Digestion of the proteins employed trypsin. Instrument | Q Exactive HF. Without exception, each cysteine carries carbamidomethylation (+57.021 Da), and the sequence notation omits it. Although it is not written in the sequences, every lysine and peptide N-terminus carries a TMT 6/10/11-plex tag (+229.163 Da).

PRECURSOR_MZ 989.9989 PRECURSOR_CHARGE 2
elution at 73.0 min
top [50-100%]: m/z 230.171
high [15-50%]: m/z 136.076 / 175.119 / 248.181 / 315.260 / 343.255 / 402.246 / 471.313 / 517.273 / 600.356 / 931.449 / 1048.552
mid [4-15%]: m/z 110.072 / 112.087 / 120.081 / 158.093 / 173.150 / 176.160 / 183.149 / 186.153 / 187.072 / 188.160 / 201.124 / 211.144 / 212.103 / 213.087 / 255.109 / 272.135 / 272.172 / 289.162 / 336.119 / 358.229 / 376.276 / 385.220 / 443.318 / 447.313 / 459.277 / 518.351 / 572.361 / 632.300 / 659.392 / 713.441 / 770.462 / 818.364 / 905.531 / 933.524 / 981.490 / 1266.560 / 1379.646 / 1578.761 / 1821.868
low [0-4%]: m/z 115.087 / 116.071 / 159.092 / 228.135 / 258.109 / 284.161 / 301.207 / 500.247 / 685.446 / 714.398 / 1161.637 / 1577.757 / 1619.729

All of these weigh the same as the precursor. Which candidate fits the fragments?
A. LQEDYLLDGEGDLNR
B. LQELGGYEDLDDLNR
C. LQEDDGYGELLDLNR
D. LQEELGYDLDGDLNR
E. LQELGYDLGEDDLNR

E

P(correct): 99%
Peak identities: 230.171: cleaved tag, 175.119: y1, 402.246: y3, 517.273: y4, 343.255: b1, 600.356: b3, 931.449: y8, 315.260: a1, 1048.552: b7, 471.313: b2, 136.076: imm(Y), 572.361: a3, 770.462: b5, 713.441: b4, 272.135: y2-17, 158.093: y1-17, 1266.560: y11, 112.087: imm(R-17), 632.300: y5, 1379.646: y12, 818.364: y7, 385.220: y3-17, 443.318: a2, 933.524: b6, 905.531: a6, 1578.761: b12+i, 289.162: y2, 981.490: precursor-17^2, 187.072: internal GE, 336.119: internal GYD, 1577.757: b12, 228.135: internal LN, 500.247: y4-17, 1619.729: y14-17, 685.446: a4, 1161.637: b8, 258.109: internal QE